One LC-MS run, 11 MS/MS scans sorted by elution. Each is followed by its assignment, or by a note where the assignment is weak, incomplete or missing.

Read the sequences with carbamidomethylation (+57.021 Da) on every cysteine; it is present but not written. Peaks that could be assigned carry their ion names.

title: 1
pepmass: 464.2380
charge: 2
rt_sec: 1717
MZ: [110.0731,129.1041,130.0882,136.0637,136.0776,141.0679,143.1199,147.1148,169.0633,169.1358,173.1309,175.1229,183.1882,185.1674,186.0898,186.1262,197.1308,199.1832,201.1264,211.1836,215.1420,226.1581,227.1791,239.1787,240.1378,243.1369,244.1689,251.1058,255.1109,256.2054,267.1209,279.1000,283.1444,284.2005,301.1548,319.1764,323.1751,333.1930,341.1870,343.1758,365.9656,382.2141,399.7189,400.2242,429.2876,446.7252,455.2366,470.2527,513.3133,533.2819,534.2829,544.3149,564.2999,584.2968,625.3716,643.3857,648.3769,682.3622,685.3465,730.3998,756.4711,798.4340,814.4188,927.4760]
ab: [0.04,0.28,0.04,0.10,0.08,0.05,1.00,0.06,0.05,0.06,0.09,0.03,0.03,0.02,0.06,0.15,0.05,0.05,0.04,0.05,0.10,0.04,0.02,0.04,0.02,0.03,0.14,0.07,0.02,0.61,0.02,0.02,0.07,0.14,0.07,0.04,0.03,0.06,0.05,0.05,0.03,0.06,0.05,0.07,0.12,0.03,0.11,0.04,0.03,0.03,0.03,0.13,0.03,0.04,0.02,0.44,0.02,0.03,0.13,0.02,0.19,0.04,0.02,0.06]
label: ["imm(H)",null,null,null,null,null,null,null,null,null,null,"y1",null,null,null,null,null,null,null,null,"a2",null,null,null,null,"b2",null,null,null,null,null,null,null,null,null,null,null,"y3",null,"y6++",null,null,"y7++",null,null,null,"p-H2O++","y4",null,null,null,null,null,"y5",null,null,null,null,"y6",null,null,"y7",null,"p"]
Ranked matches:
- EITNHGTR (75%)
- something else (25%)

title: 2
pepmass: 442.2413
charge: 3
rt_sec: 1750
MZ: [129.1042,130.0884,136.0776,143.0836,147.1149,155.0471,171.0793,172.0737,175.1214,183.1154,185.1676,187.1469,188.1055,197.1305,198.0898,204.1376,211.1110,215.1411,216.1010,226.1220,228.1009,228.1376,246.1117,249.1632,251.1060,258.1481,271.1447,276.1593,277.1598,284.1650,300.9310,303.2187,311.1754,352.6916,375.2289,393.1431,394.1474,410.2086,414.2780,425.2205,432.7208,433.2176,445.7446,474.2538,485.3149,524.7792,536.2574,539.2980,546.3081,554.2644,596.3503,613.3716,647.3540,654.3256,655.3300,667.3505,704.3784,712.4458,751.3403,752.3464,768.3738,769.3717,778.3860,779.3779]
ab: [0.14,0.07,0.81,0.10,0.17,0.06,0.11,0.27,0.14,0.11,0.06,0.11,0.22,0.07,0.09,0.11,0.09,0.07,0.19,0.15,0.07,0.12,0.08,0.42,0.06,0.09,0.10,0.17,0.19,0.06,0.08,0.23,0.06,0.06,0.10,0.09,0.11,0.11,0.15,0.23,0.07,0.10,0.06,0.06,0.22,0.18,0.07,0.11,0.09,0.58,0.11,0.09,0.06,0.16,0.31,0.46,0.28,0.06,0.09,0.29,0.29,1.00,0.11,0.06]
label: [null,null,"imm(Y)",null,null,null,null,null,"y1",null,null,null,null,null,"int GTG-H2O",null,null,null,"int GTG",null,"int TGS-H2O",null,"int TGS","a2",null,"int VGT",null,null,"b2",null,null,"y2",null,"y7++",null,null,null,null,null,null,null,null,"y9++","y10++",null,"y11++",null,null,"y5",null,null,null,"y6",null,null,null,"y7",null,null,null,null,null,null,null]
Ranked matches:
- YLTGSVGTGAN(deam)KR (95%)
Monoisotopic mass: 1323.6783 Da | Share of listed intensity explained: 29% | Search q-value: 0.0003 | Species: Carnobacterium maltaromaticum | Residues the ladder does not order: Y1-L2, S5-V6, G9-N11

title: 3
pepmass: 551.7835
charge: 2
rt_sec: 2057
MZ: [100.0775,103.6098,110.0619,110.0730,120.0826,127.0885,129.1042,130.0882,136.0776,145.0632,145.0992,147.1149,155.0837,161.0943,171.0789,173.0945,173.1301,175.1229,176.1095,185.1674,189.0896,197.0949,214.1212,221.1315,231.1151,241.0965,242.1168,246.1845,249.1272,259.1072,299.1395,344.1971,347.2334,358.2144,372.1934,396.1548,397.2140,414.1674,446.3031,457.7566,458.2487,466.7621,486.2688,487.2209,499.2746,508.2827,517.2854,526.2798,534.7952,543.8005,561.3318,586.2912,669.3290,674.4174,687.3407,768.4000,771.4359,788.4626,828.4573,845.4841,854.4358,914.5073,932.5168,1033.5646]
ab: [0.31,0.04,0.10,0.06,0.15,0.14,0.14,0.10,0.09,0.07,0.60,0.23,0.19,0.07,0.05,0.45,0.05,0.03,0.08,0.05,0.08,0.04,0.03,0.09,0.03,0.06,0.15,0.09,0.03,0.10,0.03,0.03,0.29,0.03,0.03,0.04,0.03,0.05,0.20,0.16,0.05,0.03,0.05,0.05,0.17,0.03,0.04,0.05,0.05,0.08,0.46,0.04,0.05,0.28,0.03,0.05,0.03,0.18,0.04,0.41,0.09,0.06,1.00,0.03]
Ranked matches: no peptide assigned

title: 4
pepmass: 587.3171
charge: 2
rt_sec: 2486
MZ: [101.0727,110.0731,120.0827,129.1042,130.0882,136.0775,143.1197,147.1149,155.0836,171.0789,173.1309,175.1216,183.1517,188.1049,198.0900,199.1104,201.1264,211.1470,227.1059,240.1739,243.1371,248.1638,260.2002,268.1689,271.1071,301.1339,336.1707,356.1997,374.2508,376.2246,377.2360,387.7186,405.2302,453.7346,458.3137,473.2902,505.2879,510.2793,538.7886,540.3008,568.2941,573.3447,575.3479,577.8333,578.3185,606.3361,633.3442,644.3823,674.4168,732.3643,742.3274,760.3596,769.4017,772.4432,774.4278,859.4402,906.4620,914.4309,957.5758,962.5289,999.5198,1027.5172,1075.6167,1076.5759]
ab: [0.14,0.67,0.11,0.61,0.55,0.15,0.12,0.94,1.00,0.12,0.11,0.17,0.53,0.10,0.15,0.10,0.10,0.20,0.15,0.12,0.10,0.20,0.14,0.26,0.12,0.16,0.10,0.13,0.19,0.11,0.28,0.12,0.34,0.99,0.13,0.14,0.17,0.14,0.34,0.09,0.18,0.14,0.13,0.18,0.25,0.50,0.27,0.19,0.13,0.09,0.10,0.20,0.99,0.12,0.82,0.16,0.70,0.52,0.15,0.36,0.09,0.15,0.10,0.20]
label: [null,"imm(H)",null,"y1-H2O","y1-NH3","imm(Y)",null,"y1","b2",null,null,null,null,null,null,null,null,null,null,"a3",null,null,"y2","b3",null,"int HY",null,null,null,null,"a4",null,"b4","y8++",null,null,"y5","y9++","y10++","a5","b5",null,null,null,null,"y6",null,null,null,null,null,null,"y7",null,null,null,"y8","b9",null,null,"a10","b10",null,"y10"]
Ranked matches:
- PGIHYTMGGIK (99%)
Monoisotopic mass: 1172.6012 Da | Share of listed intensity explained: 60% | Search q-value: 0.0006 | Species: Carnobacterium maltaromaticum | Residues the ladder does not order: M7-G9

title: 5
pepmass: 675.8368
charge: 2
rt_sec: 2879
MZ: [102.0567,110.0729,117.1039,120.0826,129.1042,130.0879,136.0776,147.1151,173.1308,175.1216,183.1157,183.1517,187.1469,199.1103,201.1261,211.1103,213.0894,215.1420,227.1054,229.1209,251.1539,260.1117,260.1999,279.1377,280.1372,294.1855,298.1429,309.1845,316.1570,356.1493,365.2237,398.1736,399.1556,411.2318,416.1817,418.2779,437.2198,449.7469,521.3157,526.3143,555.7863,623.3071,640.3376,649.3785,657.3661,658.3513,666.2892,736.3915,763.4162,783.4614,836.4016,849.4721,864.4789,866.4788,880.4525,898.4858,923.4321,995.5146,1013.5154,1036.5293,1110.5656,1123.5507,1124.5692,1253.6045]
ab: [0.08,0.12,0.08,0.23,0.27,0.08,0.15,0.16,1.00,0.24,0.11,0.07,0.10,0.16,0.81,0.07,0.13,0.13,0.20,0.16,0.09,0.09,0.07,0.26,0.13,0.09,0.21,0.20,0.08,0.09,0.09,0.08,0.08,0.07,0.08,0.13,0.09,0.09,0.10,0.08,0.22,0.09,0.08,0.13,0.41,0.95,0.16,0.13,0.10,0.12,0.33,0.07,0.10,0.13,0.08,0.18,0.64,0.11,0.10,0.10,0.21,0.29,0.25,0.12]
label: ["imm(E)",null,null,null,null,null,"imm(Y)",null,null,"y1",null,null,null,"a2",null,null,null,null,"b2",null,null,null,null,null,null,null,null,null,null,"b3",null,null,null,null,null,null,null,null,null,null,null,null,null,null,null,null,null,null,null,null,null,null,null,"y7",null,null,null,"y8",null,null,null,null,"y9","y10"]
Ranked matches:
- PEEESYIQTVR (75%)
- something else (25%)

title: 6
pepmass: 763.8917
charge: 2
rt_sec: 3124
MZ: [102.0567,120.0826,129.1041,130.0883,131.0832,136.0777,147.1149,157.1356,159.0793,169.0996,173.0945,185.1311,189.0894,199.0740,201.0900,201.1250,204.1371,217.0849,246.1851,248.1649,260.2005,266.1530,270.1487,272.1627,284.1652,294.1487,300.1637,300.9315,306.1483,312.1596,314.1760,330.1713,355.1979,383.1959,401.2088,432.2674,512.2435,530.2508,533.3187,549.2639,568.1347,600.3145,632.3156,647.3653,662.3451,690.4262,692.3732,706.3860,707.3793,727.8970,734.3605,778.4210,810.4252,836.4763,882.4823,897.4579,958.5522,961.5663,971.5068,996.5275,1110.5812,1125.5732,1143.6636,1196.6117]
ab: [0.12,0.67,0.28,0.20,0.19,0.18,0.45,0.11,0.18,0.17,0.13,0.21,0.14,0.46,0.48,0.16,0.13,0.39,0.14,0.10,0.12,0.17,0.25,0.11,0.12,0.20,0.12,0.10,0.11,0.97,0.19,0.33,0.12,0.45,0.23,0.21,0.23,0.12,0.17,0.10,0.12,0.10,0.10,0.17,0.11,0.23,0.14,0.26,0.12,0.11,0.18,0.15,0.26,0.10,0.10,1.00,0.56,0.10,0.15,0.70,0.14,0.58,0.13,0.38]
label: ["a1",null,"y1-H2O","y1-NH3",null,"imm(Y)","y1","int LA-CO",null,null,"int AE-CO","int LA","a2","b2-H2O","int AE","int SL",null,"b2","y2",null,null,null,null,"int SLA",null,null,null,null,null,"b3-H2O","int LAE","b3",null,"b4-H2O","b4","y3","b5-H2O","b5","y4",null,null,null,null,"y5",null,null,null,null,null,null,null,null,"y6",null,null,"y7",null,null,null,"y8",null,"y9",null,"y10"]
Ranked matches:
- ESLAEVSYNTWVK with an M+1 precursor (99%)
Monoisotopic mass: 1524.7460 Da | Share of listed intensity explained: 63% | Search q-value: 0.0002 | Species: Carnobacterium maltaromaticum | Residues the ladder does not order: E1-S2

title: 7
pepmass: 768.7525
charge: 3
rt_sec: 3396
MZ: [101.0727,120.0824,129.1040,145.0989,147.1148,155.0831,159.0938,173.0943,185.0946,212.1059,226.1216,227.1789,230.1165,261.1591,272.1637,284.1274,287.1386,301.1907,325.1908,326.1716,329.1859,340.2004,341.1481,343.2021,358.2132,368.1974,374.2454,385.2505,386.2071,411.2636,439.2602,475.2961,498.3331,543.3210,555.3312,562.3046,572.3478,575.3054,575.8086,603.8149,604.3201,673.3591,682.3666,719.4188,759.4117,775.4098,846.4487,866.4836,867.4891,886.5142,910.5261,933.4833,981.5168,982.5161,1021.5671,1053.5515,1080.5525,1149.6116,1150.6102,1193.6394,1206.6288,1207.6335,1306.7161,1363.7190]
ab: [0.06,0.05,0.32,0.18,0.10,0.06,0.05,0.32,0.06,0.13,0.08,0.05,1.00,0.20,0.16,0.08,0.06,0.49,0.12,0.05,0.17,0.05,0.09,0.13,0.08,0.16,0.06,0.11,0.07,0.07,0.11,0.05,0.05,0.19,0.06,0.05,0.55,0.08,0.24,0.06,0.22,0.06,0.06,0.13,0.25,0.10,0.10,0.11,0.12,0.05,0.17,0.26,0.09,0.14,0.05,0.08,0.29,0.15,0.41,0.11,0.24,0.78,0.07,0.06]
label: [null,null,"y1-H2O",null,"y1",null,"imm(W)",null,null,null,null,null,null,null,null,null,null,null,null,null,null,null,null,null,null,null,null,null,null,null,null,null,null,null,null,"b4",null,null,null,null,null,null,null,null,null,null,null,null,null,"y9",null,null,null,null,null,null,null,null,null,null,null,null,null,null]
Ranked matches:
- RYEIPVGWTTDVNAAALGELK with an M+1 precursor (40%)
- something else (60%)

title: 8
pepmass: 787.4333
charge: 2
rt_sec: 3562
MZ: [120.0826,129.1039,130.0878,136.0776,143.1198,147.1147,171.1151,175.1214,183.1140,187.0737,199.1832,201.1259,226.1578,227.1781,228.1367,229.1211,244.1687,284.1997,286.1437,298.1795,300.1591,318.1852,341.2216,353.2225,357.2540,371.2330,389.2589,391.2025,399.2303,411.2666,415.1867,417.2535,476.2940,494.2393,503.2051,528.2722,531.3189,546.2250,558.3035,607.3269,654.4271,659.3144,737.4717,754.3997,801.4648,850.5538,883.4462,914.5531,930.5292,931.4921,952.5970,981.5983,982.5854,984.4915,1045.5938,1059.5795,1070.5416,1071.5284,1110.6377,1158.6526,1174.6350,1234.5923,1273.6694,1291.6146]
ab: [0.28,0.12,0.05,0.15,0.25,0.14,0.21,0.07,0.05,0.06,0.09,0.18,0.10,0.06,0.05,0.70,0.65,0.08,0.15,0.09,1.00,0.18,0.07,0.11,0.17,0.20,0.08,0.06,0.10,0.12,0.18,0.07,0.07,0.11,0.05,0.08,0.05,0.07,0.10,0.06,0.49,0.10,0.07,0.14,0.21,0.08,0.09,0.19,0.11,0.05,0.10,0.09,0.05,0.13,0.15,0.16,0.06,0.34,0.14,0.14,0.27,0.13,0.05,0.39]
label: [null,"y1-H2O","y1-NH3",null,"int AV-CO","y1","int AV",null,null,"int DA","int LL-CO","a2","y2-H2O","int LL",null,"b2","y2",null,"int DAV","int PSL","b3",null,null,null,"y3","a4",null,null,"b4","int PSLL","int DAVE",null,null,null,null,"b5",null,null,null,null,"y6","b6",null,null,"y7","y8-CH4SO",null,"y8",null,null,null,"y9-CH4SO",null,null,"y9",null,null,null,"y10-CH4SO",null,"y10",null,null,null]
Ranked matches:
- IDAVEMLM(ox)PSLLPK with an M+1 precursor (99%)
Monoisotopic mass: 1571.8303 Da | Share of listed intensity explained: 63% | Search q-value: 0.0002 | Species: Carnobacterium maltaromaticum | Residues the ladder does not order: I1-D2, P9-L11

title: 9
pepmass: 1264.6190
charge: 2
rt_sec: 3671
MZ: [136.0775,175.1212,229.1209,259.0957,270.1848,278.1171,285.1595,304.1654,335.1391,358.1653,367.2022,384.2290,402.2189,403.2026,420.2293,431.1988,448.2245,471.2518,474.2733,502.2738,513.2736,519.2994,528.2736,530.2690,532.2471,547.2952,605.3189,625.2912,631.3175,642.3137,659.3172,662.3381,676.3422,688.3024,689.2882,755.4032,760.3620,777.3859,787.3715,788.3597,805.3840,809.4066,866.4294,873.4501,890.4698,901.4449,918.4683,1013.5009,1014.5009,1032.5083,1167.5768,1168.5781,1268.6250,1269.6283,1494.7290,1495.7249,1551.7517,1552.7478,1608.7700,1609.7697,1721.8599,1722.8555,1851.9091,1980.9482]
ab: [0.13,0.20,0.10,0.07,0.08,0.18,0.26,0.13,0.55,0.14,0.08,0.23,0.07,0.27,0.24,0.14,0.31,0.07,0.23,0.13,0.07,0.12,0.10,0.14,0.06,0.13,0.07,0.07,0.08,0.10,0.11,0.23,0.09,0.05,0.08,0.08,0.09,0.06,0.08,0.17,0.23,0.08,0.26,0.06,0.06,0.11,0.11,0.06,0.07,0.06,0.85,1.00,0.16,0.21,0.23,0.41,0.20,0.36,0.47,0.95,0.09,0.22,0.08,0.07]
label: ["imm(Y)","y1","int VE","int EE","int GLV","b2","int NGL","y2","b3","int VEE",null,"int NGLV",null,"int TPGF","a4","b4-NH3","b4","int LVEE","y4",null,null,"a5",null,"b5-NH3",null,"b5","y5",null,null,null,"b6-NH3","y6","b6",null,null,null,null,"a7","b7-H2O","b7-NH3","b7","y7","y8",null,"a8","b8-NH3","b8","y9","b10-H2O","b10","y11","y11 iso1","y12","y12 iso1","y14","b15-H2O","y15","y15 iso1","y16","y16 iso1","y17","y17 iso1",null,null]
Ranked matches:
- YNGLVEEIGGPETPGFGFGMGLER with an M+2 precursor (98%)
Monoisotopic mass: 2525.1897 Da | Share of listed intensity explained: 89% | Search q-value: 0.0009 | Species: Carnobacterium maltaromaticum | Residues the ladder does not order: Y1-N2, P11-E12, P14-G15, G21-L22

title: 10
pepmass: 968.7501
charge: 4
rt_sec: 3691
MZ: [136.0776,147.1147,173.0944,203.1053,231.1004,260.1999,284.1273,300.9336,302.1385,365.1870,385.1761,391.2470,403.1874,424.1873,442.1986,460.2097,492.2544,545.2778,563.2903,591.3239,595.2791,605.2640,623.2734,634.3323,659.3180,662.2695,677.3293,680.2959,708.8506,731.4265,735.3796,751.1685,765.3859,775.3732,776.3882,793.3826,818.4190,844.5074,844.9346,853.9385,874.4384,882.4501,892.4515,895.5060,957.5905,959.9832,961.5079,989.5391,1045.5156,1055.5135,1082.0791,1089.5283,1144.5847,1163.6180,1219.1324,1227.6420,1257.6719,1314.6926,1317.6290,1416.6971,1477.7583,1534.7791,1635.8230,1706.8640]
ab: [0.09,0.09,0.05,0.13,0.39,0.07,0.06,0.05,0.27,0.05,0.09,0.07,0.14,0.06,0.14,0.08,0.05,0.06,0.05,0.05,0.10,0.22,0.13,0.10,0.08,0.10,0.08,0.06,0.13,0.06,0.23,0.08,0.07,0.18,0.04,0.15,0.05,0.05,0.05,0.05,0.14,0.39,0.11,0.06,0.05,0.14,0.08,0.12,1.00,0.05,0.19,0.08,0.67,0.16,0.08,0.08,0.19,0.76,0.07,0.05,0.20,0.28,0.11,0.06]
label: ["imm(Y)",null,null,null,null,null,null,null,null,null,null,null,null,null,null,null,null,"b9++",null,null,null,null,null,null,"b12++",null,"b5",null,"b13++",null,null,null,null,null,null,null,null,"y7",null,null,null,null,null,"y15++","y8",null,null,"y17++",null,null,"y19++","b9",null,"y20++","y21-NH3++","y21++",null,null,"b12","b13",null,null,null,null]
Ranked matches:
- ELDRYPSVEGGNVQYGQGMSQNLYNLLLEADKIR with an M+2 precursor (90%)
Monoisotopic mass: 3868.9054 Da | Share of listed intensity explained: 15% | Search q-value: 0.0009 | Species: Carnobacterium maltaromaticum | Residues the ladder does not order: E1-Y5, P6-E9, G10-N12, G16-Q17, G18-M19, S20-L26, L28-R34

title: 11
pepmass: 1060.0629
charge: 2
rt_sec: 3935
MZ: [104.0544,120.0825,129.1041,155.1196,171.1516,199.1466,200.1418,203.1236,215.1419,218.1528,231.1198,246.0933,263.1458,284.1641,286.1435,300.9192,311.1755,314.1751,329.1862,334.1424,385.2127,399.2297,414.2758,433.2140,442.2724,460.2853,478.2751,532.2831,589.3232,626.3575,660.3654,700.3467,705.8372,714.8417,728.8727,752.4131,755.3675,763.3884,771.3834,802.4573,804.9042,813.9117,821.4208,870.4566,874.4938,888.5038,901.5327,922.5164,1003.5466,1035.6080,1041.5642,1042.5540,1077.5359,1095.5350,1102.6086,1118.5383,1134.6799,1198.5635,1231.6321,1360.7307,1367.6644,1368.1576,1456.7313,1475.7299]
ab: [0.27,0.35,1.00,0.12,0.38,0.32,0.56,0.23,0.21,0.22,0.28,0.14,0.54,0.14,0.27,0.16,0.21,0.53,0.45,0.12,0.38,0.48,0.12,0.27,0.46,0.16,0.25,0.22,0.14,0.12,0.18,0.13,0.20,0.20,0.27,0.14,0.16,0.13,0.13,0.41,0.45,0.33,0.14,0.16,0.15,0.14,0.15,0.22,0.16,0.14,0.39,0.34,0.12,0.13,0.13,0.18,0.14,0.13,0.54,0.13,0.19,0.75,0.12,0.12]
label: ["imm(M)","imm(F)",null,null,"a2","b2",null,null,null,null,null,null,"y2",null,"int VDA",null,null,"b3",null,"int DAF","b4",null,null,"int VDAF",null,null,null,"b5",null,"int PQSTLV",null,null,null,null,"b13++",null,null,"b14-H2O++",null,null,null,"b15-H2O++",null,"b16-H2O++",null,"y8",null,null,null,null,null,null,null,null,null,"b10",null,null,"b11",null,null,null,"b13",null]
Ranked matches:
- VVDAFSTNFHLPQSTLVML (90%)
Monoisotopic mass: 2118.0820 Da | Share of listed intensity explained: 34% | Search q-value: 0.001 | Species: Carnobacterium maltaromaticum | Residues the ladder does not order: S6-H10, P12-Q13, S14-V17, M18-L19

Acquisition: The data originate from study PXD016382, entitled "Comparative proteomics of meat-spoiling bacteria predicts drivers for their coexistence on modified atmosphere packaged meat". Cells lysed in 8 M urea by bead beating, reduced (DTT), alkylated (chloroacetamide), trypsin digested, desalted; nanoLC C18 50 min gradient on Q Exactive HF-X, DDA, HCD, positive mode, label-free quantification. Experimental condition: material: bacterial cells; medium: meat simulation medium; time: exponential growth phase. The digesting enzyme was trypsin. Spectra were recorded on Q Exactive HF-X using HCD fragmentation.